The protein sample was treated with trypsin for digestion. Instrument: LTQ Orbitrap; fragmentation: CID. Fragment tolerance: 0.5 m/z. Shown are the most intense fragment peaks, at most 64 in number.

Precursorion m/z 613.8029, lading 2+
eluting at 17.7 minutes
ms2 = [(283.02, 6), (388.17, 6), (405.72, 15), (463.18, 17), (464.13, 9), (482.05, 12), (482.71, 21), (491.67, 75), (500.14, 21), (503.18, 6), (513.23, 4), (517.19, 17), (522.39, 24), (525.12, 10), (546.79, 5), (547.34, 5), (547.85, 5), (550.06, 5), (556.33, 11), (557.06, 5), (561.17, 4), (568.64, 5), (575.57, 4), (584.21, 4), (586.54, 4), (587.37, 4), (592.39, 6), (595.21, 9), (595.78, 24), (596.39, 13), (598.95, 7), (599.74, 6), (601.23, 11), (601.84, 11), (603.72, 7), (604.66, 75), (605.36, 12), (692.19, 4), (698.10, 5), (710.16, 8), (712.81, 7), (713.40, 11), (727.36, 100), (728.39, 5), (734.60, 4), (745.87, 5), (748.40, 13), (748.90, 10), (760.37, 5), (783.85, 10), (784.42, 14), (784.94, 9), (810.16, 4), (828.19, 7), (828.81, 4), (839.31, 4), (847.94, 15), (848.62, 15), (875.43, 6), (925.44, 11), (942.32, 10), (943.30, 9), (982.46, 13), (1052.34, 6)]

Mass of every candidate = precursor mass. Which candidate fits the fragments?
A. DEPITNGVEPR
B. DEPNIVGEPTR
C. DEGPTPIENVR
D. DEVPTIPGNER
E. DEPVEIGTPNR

C fits best.

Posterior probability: 99%
Matched peaks: 388.17 = y3 | 463.18 = y8++ | 482.05 = b5-H2O | 491.67 = y9++ | 500.14 = b5 | 517.19 = y4 | 556.33 = y10++ | 604.66 = precursor-H2O++ | 692.19 = b7-H2O | 710.16 = b7 | 727.36 = y6 | 728.39 = y6 iso1 | 839.31 = b8 | 925.44 = y8 | 982.46 = y9 | 1052.34 = b10